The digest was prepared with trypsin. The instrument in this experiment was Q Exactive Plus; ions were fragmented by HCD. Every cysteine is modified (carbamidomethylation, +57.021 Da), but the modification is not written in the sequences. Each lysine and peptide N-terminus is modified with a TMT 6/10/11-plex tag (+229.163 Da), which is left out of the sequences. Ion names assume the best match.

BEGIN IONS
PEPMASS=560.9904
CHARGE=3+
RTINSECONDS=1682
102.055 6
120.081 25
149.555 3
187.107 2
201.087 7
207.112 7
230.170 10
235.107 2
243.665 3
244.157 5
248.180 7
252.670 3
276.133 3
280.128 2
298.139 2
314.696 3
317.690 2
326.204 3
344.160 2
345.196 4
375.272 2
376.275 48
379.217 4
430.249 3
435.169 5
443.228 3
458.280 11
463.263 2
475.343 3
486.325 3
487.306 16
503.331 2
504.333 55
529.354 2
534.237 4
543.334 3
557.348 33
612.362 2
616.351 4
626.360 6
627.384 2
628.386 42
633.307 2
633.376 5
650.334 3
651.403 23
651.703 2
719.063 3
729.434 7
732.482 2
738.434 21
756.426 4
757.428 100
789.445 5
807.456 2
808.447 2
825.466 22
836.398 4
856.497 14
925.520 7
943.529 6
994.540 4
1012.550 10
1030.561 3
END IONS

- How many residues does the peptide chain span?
  Length: 11 residues.

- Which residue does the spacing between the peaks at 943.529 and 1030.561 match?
  The gap is 87.032, which matches serine (S), residue mass 87.032.

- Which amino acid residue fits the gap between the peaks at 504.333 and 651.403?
  Measured gap 147.070 versus residue mass 147.068: a match to phenylalanine (F).

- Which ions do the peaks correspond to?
  y1+ 376.275, y2+ 504.333, y2++ 252.670, y3+ 651.403, y3++ 326.204, y4+ 738.434, y5+ 825.466, b1+ 345.196, b2+ 458.280, b3+ 557.348, b4+ 628.386, b5+ 757.428, b6+ 856.497, b7+ 943.529, b8+ 1030.561, y2-H2O+ 486.325, y2-NH3+ 487.306, y2-NH3++ 244.157, y3-NH3++ 317.690, y5-H2O+ 807.456, b7-H2O+ 925.520, b8-H2O+ 1012.550, a3+ 529.354, a5+ 729.434, int. VS 187.107, int. AE 201.087, int. SF-CO 207.112, int. SF 235.107, int. FQ 276.133, imm(E) 102.055, imm(F) 120.081, tag ion 230.170

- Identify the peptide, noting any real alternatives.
  1. DLVAEVSSFQK - confident, 99%

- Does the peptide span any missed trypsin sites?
  The peptide contains none.

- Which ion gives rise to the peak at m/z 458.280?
  Peak at m/z 458.280, assigned b2+: the first 2 residues (DL), charge 1+.

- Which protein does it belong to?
  Coenzyme A synthetase-like protein (CTHT_0063670, G0SEG5, Chaetomium thermophilum), residues 31 to 41.

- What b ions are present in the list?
  b1, b2, b3, b4, b5, b6, b7 and b8.